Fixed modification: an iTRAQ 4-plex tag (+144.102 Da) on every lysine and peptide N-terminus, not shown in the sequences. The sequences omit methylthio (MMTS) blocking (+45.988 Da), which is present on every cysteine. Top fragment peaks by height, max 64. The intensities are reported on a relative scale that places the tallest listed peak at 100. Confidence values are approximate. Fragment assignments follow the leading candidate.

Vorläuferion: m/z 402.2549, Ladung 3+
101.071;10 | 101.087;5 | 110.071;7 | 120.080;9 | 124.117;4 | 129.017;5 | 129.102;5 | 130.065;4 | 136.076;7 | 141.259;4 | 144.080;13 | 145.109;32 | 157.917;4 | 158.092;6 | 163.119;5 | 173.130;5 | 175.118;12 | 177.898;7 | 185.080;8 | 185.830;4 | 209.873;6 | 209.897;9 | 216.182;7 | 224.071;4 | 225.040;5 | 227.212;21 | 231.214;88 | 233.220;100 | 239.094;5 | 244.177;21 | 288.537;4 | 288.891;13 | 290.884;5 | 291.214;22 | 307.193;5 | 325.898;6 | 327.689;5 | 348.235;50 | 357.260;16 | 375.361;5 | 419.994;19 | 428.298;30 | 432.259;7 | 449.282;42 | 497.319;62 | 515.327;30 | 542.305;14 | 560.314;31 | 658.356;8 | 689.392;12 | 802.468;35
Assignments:
291.214  y1
348.235  y2
449.282  y3
244.177  b1
357.260  b2
428.298  b3
515.327  b4
432.259  y3-NH3
560.314  y4-NH3
497.319  b4-H2O
216.182  a1
101.071  immonium Q
145.109  cleaved tag
Call: VLASLQTGK
Reliability: high
Formula: C48[13C]6H97N13[15N]2O15; Theoretical neutral mass: 1203.7431 Da; Precursor error: -0.2 ppm; Share of listed intensity explained: 42%; Cleavages seen: 7 of 8

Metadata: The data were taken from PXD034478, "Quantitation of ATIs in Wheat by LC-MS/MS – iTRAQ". The study covers Triticum aestivum and Triticum turgidum subsp. durum. Amylase/trypsin inhibitors (ATIs) were silenced in common wheat (Bobwhite, by RNAi) and durum wheat (Svevo, by CRISPR-Cas9 editing), and controls and silenced lines were compared by several LC-MS/MS quantitation approaches. In this iTRAQ dataset each durum or common wheat repetition combined the control cultivar (two channels) and one silenced line (two channels) in a 4-plex, fractionated into 12 high-pH fractions. Recorded for this sample: material: wholemeal flour (grain); extract: total extractable protein (50% 1-propanol, Tris-HCl, DTT), tryptic peptides; itraq mix: control cultivar (114, 116) and ATI-silenced line (115, 117). Protease for the digest: trypsin. Source instrument: Q Exactive HF.